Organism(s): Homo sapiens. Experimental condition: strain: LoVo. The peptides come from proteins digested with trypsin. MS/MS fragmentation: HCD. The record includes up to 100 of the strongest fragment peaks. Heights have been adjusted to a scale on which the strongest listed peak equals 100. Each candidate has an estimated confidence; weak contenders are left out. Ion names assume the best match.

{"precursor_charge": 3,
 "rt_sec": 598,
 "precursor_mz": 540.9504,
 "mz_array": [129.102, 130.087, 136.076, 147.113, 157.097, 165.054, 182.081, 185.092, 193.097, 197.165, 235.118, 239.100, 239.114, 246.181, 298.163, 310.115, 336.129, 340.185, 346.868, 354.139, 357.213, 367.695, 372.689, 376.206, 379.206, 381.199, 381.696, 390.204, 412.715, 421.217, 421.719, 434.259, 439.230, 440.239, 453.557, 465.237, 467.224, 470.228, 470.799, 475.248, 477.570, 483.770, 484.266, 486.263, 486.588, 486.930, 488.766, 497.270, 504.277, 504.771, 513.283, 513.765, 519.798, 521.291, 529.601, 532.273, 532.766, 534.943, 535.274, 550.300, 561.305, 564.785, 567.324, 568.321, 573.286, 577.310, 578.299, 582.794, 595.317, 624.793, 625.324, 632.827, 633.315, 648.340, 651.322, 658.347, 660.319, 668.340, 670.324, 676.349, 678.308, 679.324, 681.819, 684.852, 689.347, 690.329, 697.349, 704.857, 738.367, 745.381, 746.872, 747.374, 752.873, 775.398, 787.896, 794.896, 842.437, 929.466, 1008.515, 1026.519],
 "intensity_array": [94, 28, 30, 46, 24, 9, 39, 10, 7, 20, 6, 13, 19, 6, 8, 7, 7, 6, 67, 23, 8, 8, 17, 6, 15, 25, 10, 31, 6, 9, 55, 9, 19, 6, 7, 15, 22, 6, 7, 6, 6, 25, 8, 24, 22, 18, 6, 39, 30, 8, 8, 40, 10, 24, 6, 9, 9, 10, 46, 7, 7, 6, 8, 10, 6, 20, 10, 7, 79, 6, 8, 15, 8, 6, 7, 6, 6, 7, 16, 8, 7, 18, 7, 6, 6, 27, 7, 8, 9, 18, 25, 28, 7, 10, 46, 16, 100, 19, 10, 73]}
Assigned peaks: {"147.113": "y1 +K", "246.181": "y2 +V", "434.259": "y4 +ST", "521.291": "y5 +S", "658.347": "y6 +H", "745.381": "y7 +S", "842.437": "y8 +P", "421.719": "y8++", "929.466": "y9 +S", "465.237": "y9++", "1026.519": "y10 +P", "513.765": "y10++", "690.329": "y13++ +DTH", "746.872": "y14++ +I", "357.213": "b3 +KID", "595.317": "b5 +TH", "298.163": "b5++", "390.204": "b7++ +PS", "129.102": "y1-H2O", "130.087": "y1-NH3", "412.715": "y8-H2O++", "1008.515": "y10-H2O", "573.286": "y11-H2O++", "681.819": "y13-NH3++", "738.367": "y14-NH3++", "340.185": "b3-NH3", "577.310": "b5-H2O", "578.299": "b5-NH3", "381.199": "b7-H2O++", "381.696": "b7-NH3++", "679.324": "b13-H2O++", "567.324": "a5", "534.943": "prec-H2O+++", "535.274": "prec-NH3+++", "157.097": "int(PS-CO)", "185.092": "int(PS)", "235.118": "int(HP)", "239.114": "int(TH)", "336.129": "int(DTH-H2O)", "354.139": "int(DTH)", "467.224": "int(IDTH)", "747.374": "y14++ isotope"}
Sequences that fit:
- KIDTHPSPSHSSTVK (firm)
Molecular formula: C69H113N21O24 | Theoretical neutral mass: 1619.8267 Da | Precursor mass error: +1.6 ppm | Explained intensity: 58% | Bonds covered: 12 of 14 | Protein's organism: Homo sapiens | Order not shown by the fragments: T4-H5, S12-T13